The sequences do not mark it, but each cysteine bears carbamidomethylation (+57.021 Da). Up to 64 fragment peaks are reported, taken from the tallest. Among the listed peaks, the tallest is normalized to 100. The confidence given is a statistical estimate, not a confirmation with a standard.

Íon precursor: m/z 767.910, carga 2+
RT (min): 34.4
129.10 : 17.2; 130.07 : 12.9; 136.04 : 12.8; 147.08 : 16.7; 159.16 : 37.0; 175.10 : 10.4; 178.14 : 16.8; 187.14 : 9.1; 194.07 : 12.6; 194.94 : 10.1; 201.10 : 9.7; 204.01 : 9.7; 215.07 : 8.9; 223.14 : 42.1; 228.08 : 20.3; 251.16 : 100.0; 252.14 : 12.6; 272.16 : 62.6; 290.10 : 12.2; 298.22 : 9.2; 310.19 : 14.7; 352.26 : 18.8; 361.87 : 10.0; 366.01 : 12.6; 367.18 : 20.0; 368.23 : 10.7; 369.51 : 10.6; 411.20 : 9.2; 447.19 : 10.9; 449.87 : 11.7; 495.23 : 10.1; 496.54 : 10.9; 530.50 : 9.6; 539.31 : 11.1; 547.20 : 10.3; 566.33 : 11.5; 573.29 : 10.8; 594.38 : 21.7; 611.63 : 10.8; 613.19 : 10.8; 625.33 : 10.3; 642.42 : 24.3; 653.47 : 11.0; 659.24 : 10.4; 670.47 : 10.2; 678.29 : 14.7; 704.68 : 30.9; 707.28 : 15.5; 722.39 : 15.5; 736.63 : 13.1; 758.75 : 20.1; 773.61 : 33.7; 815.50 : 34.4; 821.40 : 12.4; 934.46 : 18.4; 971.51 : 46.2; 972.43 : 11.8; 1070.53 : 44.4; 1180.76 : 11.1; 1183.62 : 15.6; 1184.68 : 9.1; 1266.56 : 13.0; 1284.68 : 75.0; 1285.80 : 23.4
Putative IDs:
1. HLTLVGVHNYEPR (99%)
Monoisotopic mass: 1533.8052 Da | Bond coverage: 8 of 12 | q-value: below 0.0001 | Neutral mass: 1533.805 Da
Peak labels:
| m/z | ion |
|---|---|
| 136.04 | imm. Y |
| 175.10 | y1 |
| 223.14 | a2 |
| 251.16 | b2 |
| 272.16 | y2 |
| 352.26 | b3 |
| 447.19 | b4-H2O |
| 678.29 | y5 |
| 815.50 | y6 |
| 971.51 | y8 |
| 972.43 | y8 iso1 |
| 1070.53 | y9 |
| 1183.62 | y10 |
| 1184.68 | y10 iso1 |
| 1284.68 | y11 |
| 1285.80 | y11 iso1 |

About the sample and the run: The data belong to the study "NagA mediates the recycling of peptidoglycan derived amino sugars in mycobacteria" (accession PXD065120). The sample was taken from Mycolicibacterium smegmatis. Experimental condition: material: whole cells; medium: Middlebrook 7H9; time: mid-exponential phase (OD600 0.8); genotype: nagA deletion mutant. Peptides were generated by digestion with trypsin. Instrument used: Orbitrap Fusion. The fragment scans are low resolution (about ±0.5 m/z).